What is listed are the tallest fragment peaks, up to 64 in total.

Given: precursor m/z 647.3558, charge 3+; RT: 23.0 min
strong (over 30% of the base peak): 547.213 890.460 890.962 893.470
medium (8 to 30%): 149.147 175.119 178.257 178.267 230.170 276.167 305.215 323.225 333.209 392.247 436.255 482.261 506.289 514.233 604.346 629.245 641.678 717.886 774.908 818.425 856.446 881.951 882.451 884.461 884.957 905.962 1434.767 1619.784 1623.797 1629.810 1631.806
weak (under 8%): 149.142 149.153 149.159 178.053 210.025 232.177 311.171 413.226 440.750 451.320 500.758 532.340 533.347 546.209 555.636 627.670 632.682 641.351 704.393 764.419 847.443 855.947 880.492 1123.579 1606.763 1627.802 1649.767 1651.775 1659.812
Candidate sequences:
1. (tmtpro)-SNLTEHQRRTHTR (probable, 90%)
PTMs: a TMTpro tag on the N-terminus
Molecular formula: C73[13C]7H135N29[15N]2O25
Bonds covered: 5 of 12
Protein: RIKEN cDNA 2610008E11 gene (2610008E11Rik, G3X964)
Residues: 427-439
Protein's organism: Mus musculus
Measured neutral mass: 1939.046 Da
Fragment ions:
y1 +R: 175.12
y2 +T: 276.17
y3 +H: 413.23
y11: 1434.77
y11 2+: 717.89
y12 2+ +N: 774.91
b1 +(tmtpro)-S: 392.25
b2 +N: 506.29
b10 2+: 764.42
parent-H2O 3+: 641.35
parent-NH3 3+: 641.68
intact tag: 305.22

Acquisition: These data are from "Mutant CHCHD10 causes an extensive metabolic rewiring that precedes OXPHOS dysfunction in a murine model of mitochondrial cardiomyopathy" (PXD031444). Sample source (organism): Mus musculus. The digest was prepared with trypsin. Instrument and fragmentation method: Orbitrap Fusion Lumos, HCD.